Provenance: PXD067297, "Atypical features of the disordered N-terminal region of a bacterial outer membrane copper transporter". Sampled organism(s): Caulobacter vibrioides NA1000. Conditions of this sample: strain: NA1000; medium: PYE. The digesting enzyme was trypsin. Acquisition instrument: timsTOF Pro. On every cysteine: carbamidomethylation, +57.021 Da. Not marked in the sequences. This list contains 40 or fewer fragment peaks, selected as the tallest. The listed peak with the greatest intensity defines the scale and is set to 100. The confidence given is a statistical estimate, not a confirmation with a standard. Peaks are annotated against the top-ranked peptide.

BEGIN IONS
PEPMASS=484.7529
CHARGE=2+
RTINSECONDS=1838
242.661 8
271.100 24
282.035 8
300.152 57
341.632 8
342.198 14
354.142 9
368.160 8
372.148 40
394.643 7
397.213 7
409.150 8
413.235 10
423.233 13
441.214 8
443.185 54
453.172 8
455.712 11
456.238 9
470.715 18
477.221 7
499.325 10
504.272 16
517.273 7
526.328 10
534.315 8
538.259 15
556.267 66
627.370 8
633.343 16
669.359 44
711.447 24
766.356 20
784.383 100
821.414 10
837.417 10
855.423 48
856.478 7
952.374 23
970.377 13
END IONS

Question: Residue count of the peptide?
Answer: The peptide has 9 residues.

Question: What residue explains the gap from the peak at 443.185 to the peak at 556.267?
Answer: Subtraction gives 113.082, which matches the residue mass of leucine or isoleucine (L/I) (113.084).

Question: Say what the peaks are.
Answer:
- 271.100: y(2) +HD
- 372.148: y(3) +T
- 443.185: y(4) +A
- 556.267: y(5) +L
- 669.359: y(6) +L
- 784.383: y(7) +D
- 855.423: y(8) +A
- 300.152: b(3) +LAD
- 413.235: b(4) +L
- 526.328: b(5) +L
- 354.142: y(3)-H2O
- 538.259: y(5)-H2O
- 766.356: y(7)-H2O
- 837.417: y(8)-H2O
- 342.198: int DLL
- 423.233: int LATH

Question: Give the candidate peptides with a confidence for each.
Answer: LADLLATHD (prob. 99%)

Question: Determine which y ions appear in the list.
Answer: y2, y3, y4, y5, y6, y7 and y8.